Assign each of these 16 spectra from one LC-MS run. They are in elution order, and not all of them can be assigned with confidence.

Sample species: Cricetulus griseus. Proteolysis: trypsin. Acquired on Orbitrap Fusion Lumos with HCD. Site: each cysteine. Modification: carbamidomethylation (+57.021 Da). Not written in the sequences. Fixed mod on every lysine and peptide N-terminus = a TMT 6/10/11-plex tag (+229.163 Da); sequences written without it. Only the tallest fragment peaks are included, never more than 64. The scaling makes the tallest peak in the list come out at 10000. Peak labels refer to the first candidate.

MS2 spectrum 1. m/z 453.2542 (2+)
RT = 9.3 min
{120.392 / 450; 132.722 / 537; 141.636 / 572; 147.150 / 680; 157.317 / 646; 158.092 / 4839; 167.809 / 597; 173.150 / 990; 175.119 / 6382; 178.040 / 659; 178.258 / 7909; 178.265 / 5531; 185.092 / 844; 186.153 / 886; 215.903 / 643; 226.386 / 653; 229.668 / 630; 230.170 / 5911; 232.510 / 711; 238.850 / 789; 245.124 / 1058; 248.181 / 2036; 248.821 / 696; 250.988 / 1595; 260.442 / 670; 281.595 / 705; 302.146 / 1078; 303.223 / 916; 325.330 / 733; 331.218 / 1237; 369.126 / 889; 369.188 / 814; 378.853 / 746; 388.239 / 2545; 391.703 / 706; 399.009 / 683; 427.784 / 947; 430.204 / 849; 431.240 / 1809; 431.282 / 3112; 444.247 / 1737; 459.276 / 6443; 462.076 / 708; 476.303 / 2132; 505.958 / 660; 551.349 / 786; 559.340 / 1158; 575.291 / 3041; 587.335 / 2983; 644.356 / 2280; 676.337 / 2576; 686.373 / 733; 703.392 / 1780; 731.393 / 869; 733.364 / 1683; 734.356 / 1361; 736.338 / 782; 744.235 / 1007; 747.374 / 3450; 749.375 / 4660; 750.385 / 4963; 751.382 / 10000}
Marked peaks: y1 = 175.12, y6 = 575.29, b1 = 331.22, b2 = 388.24, b3 = 459.28, b4 = 587.34, b5 = 644.36, b6 = 731.39, y1-NH3 = 158.09, y2-NH3 = 245.12, y3-NH3 = 302.15, y4-NH3 = 430.20, a1 = 303.22, a3 = 431.28, a4 = 559.34, a6 = 703.39, precursor-H2O 2+ = 444.25, cleaved tag = 230.17
Proposed peptide: TGAQGSR
Match confidence: likely

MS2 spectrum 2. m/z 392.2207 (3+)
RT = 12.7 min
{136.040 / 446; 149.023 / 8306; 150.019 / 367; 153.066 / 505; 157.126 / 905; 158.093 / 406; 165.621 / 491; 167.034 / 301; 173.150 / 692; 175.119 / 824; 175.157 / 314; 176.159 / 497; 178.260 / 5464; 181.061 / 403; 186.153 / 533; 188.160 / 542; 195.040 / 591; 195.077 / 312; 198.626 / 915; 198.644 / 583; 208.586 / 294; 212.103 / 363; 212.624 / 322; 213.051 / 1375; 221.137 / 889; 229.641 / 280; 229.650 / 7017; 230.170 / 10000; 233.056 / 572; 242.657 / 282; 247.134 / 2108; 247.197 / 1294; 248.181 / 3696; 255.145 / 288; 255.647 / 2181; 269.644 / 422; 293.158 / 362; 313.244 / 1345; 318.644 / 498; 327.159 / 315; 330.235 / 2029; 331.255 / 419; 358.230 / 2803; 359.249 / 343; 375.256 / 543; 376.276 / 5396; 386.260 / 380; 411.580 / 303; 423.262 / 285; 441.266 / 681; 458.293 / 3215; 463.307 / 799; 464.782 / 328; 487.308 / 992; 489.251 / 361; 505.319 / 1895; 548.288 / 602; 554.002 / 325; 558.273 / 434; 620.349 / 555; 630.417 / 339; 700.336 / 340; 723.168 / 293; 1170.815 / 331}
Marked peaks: none made
Proposed peptide: not identified

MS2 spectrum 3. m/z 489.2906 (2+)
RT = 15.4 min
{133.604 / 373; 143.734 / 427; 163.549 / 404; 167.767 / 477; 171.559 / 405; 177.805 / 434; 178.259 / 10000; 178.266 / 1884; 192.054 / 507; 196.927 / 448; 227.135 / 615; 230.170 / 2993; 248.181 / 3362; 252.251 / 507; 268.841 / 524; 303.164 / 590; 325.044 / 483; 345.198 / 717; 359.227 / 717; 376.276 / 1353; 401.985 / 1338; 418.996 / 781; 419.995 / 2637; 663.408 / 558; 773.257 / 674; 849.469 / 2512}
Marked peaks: none made
Proposed peptide: unassigned

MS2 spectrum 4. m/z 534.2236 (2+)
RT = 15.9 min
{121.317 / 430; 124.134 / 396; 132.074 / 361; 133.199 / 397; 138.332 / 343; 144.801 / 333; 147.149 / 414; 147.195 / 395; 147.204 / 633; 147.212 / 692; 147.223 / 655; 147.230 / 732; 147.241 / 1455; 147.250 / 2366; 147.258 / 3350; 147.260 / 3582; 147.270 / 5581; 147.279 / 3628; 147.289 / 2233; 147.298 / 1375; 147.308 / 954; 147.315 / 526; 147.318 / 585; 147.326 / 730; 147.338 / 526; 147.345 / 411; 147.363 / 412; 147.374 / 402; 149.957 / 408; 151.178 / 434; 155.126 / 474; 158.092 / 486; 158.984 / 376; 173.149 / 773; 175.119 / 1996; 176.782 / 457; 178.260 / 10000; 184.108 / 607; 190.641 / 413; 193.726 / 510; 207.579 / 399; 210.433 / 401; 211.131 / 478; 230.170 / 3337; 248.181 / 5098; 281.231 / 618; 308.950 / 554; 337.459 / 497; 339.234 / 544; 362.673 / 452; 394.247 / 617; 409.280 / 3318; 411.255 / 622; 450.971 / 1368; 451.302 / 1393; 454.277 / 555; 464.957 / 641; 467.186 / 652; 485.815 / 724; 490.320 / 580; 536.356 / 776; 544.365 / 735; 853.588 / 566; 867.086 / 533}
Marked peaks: none made
Proposed peptide: unidentified

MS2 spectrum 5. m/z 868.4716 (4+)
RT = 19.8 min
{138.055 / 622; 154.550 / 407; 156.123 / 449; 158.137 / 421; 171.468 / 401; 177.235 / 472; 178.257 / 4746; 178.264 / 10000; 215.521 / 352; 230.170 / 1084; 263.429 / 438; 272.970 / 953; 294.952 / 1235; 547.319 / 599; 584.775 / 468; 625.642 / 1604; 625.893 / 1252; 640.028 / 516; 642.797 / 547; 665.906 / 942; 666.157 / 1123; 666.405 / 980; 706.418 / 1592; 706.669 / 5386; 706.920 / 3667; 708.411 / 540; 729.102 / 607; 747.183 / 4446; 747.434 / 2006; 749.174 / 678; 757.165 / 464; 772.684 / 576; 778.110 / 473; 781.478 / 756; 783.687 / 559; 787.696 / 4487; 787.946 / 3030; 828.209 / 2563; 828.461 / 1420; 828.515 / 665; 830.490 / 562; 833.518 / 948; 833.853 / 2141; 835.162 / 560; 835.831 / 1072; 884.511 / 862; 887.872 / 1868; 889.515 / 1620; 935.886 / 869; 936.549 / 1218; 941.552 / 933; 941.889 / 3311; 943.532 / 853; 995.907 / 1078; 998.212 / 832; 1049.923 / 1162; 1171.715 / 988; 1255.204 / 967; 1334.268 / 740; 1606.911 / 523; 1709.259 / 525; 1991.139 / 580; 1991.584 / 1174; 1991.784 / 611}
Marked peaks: none made
Proposed peptide: no reliable match

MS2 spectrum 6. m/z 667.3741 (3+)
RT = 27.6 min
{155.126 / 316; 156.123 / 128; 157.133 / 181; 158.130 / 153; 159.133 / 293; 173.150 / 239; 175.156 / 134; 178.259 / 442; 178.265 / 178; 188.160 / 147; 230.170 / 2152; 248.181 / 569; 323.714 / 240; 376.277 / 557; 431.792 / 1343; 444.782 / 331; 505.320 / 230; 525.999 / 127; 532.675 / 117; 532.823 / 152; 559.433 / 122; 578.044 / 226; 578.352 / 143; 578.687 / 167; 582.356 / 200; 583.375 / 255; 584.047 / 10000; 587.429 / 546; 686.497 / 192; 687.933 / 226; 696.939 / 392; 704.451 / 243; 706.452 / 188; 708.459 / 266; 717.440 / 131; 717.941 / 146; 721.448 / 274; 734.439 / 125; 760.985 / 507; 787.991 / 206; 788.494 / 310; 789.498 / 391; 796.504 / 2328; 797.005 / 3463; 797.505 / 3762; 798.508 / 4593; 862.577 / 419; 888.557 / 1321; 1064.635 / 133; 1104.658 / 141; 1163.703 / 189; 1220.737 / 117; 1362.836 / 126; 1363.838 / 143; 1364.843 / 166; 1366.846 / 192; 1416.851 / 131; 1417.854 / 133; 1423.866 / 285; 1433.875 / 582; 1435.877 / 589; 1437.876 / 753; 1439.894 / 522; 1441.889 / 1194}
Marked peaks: none made
Proposed peptide: no confident match

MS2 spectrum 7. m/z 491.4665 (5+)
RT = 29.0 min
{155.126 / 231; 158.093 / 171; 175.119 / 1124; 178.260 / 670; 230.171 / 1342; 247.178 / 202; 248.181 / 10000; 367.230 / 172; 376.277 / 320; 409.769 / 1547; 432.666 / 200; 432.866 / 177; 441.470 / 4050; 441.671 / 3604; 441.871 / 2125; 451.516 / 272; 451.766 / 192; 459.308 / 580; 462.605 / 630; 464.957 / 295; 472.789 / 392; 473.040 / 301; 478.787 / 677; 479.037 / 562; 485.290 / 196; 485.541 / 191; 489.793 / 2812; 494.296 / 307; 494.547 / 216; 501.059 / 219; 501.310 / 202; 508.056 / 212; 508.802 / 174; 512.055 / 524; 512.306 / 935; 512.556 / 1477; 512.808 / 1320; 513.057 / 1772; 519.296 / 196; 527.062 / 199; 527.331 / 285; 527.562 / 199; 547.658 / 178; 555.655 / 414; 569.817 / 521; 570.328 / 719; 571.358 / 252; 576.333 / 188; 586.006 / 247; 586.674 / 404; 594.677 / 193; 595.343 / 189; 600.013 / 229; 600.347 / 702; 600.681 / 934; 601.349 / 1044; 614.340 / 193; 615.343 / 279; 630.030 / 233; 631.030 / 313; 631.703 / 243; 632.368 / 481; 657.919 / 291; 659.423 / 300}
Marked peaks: none made
Proposed peptide: no confident match

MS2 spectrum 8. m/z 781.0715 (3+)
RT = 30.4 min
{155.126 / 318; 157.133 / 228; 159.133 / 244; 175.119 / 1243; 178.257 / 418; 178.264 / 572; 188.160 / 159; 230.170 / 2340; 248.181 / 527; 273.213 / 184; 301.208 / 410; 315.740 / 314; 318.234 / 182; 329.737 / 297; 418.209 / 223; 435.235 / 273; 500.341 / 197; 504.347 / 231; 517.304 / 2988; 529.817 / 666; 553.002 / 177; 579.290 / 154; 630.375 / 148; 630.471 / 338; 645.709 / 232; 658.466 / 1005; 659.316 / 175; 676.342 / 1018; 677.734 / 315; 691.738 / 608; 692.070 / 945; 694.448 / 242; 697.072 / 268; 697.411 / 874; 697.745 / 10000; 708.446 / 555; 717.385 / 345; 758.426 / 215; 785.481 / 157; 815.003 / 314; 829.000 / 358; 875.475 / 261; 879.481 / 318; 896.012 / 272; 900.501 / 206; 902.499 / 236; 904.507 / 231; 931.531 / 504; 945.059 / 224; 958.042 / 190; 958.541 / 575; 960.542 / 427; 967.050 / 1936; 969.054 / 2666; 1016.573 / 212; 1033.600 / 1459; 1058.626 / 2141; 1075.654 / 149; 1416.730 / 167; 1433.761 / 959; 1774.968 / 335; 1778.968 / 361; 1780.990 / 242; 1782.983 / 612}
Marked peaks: none made
Proposed peptide: unknown

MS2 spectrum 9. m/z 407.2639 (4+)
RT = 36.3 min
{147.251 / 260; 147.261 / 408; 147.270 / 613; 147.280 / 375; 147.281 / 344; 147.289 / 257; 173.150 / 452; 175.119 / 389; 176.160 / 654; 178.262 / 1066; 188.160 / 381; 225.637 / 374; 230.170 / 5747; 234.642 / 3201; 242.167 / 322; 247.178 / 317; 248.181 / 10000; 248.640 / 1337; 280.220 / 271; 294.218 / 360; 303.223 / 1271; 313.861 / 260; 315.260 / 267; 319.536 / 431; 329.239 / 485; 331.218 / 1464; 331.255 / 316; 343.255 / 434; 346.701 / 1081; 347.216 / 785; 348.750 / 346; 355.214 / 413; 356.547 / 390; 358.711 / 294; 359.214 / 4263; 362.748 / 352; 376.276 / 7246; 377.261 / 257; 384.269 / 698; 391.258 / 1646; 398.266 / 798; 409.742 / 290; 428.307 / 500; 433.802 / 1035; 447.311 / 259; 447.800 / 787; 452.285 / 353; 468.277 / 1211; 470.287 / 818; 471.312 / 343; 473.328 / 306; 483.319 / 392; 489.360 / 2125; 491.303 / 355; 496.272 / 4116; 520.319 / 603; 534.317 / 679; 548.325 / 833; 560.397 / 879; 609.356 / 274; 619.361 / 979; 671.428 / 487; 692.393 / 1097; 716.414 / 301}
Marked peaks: y1 = 376.28, y2 = 491.30, y3 = 548.33, b1 2+ = 294.22, b2 2+ = 362.75, b2 3+ = 242.17, b3 2+ = 391.26, b4 2+ = 447.80, b5 2+ = 483.32, cleaved tag = 230.17
Proposed peptide: KHGLAIGDK
Match confidence: probable
Bond coverage: 8 of 8
Residues the ladder does not order: none

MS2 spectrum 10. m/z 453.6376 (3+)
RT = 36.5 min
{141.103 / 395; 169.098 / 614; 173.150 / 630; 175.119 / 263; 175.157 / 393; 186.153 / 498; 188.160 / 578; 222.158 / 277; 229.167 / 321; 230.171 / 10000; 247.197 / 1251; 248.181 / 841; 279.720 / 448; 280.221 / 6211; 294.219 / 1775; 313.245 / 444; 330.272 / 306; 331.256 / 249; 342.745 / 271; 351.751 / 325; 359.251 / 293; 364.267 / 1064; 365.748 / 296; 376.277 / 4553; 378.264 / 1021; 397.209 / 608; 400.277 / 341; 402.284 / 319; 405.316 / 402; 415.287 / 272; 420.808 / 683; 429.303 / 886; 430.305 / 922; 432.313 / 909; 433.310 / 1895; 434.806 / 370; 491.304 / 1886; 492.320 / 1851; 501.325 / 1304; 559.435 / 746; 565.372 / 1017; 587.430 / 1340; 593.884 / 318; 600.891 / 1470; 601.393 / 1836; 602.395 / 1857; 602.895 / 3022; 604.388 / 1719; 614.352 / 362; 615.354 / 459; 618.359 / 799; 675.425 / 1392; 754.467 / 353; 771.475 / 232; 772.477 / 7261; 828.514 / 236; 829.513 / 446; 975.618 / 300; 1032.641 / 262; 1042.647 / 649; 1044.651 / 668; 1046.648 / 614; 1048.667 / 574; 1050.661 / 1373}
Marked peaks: none made
Proposed peptide: unidentified

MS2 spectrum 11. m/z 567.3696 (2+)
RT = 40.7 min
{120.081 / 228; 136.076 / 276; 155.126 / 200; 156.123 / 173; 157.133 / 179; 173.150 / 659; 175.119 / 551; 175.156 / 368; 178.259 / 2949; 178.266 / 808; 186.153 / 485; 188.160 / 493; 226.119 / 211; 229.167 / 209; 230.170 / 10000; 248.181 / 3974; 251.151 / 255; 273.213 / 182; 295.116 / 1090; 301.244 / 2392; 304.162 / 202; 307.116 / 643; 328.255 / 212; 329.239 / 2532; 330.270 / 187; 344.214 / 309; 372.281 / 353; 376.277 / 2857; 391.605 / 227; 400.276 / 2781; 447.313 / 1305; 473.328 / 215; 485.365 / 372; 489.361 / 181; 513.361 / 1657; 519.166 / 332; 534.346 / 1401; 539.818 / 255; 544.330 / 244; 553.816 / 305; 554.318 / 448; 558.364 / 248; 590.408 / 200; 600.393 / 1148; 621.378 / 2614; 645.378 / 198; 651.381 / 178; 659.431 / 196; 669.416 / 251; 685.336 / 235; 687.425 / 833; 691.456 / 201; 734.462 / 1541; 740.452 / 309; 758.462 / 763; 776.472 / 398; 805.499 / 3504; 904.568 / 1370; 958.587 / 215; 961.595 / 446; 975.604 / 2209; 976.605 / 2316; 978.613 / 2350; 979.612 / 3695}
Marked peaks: y1 = 376.28, y2 = 447.31, y3 = 534.35, y4 = 621.38, y5 = 734.46, y6 = 805.50, b1 = 329.24, b2 = 400.28, b3 = 513.36, b4 = 600.39, b5 = 687.43, b6 = 758.46, b5-H2O = 669.42, b6-H2O = 740.45, a1 = 301.24, a2 = 372.28, a3 = 485.37, a5 = 659.43, precursor-H2O 2+ = 558.36, cleaved tag = 230.17
Proposed peptide: VALSSAK
Match confidence: probable
Bond coverage: 6 of 6
Residues the ladder does not order: none

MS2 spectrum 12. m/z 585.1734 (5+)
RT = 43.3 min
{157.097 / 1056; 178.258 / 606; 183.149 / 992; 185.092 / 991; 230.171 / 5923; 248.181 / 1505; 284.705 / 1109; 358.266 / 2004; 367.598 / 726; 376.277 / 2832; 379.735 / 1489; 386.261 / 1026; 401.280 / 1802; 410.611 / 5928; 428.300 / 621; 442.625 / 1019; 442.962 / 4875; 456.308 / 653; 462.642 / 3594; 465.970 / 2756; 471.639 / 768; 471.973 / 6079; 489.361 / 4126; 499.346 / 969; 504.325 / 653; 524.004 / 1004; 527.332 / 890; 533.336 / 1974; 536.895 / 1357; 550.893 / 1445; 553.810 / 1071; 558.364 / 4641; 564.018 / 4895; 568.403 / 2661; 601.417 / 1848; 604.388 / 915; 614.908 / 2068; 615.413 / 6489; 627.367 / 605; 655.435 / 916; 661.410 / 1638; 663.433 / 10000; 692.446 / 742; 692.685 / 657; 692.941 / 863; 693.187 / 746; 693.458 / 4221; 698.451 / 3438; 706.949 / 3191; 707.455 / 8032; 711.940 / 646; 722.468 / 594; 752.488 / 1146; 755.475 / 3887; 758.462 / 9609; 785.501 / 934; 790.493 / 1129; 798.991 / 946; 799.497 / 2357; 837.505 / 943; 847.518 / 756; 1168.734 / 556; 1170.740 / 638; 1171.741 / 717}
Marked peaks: none made
Proposed peptide: none found

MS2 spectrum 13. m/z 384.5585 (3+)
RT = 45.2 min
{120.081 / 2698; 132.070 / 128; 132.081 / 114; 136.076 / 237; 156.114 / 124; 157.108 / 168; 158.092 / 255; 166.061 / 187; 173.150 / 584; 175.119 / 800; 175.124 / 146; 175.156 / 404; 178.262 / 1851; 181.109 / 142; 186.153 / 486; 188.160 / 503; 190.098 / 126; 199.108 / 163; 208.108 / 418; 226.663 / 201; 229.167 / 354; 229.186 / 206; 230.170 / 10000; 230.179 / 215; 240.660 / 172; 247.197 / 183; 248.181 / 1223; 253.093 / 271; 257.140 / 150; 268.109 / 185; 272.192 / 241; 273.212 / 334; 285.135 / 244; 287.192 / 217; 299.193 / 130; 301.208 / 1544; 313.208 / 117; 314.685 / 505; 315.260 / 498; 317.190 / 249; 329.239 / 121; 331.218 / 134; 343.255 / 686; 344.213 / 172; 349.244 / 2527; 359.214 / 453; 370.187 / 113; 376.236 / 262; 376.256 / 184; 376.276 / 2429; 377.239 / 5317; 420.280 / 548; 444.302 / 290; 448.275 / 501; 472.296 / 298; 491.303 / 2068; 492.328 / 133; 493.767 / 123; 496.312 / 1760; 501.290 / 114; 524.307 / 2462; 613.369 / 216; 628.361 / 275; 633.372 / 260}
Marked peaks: none made
Proposed peptide: no reliable match

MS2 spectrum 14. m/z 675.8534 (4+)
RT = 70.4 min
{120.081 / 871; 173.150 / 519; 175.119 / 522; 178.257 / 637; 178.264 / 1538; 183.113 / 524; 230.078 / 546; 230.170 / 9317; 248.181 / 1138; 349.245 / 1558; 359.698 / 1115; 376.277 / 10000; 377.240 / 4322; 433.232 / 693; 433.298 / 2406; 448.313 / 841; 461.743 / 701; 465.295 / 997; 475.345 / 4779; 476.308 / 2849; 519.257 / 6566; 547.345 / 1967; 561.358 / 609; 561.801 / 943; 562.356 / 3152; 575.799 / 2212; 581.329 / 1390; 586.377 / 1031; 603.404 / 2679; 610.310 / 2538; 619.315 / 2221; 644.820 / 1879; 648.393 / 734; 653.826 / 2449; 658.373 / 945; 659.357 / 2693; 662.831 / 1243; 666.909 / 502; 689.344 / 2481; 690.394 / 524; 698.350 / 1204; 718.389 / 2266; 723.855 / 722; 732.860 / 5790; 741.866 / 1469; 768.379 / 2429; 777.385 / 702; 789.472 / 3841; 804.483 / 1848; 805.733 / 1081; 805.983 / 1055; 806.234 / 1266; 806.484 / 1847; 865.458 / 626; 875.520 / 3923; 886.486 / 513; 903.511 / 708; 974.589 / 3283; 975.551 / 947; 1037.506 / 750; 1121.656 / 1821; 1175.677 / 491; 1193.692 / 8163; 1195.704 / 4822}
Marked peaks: none made
Proposed peptide: no peptide assigned

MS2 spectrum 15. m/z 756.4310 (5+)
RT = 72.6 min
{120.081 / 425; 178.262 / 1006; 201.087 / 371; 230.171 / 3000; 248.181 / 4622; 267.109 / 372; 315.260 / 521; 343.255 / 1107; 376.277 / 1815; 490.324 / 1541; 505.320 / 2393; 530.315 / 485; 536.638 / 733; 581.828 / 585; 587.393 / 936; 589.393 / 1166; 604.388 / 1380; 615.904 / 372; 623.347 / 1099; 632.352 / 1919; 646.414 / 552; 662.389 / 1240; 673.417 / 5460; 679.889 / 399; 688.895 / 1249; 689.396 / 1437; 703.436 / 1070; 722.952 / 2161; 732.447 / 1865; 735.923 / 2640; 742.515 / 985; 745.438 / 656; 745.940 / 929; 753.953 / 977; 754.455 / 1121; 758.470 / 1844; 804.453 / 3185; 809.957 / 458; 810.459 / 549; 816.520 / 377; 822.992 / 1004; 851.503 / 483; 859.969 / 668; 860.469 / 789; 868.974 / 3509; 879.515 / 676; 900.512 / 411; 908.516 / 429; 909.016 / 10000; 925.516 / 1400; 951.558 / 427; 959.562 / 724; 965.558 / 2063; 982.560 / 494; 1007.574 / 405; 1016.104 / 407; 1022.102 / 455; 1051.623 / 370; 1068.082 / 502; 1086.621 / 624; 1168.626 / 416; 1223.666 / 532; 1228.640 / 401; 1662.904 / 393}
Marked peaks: none made
Proposed peptide: no reliable match

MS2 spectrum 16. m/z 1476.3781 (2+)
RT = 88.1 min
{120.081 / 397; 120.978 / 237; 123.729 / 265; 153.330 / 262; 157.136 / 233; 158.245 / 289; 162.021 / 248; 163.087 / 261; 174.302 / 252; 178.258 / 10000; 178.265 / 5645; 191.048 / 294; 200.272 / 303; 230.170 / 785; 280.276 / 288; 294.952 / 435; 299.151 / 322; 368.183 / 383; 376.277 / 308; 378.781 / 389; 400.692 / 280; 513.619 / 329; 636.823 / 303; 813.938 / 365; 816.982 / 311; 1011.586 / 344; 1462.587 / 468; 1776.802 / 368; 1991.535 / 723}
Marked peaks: none made
Proposed peptide: none found